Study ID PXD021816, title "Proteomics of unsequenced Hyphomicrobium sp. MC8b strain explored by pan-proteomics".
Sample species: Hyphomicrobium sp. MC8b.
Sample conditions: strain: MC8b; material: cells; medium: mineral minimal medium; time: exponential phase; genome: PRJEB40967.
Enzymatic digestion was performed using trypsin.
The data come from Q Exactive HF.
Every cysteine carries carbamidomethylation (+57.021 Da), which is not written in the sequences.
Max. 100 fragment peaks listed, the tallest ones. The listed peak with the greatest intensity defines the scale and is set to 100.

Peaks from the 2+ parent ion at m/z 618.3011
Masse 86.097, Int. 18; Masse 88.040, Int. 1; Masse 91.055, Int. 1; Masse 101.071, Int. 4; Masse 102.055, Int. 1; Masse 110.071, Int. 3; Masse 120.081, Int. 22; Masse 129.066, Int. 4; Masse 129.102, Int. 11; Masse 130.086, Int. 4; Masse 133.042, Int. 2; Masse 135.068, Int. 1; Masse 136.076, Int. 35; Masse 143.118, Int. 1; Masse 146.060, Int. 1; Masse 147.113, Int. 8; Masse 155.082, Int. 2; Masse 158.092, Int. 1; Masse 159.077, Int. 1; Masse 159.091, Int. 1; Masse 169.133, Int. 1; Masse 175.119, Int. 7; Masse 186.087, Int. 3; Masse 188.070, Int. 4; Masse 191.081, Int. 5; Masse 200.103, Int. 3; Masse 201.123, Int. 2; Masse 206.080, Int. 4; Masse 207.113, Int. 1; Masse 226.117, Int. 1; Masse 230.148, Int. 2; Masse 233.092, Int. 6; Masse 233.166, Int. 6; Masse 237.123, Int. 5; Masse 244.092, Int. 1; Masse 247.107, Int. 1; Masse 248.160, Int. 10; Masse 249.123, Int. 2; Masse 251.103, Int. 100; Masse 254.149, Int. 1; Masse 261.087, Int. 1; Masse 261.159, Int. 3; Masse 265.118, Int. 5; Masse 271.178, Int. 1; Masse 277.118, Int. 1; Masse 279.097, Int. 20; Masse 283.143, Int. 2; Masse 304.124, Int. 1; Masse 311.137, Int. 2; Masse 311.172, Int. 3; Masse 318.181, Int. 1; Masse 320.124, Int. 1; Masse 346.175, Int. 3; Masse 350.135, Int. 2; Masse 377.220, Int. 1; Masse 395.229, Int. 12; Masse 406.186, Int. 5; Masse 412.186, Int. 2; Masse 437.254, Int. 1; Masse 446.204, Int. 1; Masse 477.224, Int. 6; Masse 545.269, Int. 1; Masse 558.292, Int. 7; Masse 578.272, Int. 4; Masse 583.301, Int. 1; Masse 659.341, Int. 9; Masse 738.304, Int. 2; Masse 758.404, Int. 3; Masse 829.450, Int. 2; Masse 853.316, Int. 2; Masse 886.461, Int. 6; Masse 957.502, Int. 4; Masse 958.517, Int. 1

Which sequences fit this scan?
* DYAGAVTYFTK (99%)

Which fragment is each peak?
147.113 is y1, 248.160 is y2, 395.229 is y3, 558.292 is y4, 659.341 is y5, 758.404 is y6, 829.450 is y7, 886.461 is y8, 957.502 is y9, 279.097 is b2, 350.135 is b3, 129.102 is y1-H2O, 130.086 is y1-NH3, 230.148 is y2-H2O, 377.220 is y3-H2O, 261.087 is b2-H2O, 88.040 is a1, 251.103 is a2, 101.071 is int AG-CO, 129.066 is int AG, 200.103 is int AGA, 201.123 is int VT, 237.123 is int TY-CO, 247.107 is int TY-H2O, 249.123 is int FT, 265.118 is int TY, 283.143 is int YF-CO, 311.137 is int YF, 412.186 is int TYF, 120.081 is imm(F), 136.076 is imm(Y)
Likely interfering peptide: IFGFYNAGQDCTAACR, 3+, precursor 617.60. Ions: 175.119 is y1, 261.159 is b2, 318.181 is b3, 406.186 is y3, 477.224 is y4, 578.272 is y5, 738.304 is y6